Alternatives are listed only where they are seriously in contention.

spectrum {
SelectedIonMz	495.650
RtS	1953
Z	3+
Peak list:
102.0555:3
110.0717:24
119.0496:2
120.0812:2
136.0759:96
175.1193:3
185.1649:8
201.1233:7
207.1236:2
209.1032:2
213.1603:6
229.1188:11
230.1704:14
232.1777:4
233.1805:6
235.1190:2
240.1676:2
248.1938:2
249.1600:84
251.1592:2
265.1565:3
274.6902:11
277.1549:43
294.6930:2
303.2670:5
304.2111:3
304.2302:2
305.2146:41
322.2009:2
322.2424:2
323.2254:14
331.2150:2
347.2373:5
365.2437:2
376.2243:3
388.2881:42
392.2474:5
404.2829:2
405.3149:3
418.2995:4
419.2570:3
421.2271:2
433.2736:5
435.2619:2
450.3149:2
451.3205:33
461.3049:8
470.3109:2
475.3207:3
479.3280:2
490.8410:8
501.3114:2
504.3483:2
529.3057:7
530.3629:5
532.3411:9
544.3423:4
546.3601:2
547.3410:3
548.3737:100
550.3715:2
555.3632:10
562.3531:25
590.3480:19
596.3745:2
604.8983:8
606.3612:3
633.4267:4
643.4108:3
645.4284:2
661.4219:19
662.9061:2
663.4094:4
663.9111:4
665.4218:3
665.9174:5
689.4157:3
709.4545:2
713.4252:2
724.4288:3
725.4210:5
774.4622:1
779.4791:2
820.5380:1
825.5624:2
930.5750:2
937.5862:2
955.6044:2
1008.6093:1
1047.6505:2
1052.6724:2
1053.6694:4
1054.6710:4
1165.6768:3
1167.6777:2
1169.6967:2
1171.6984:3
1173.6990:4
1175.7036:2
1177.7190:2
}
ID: YLVEK[TMTpro]PK[TMTpro] (95%)
Modified residues: a TMTpro tag on K5 and a TMTpro tag on K7; Calculated mass: 1483.9259 Da; Intensity explained: 62%; Backbone bonds with an ion: 5 of 6; Observed mass: 1483.928 Da; Order taken from the database: Y1-L2
Fragment annotation: 451.3205 is y1; 548.3737 is y2; 274.6902 is y2^2; 490.8410 is y3^2; 555.3632 is y4^2; 604.8983 is y5^2; 277.1549 is b2; 376.2243 is b3; 530.3629 is y2-H2O; 546.3601 is y4-H2O^2; 249.1600 is a2; 185.1649 is internal LV-CO; 201.1233 is internal VE-CO; 213.1603 is internal LV; 229.1188 is internal VE; 544.3423 is internal EK[TMTpro]-H2O; 562.3531 is internal EK[TMTpro]; 643.4108 is internal VEK[TMTpro]-H2O; 661.4219 is internal VEK[TMTpro]; 102.0555 is E immonium; 136.0759 is Y immonium; 305.2146 is tag ion

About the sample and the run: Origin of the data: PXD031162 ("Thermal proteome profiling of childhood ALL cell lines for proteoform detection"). Biological source: Homo sapiens. Conditions of this sample: material: cells; health: childhood B cell precursor acute lymphoblastic leukemia; extract: soluble protein after heat treatment; fraction: 55. Protease for the digest: trypsin. Measured on Q Exactive HF (HCD).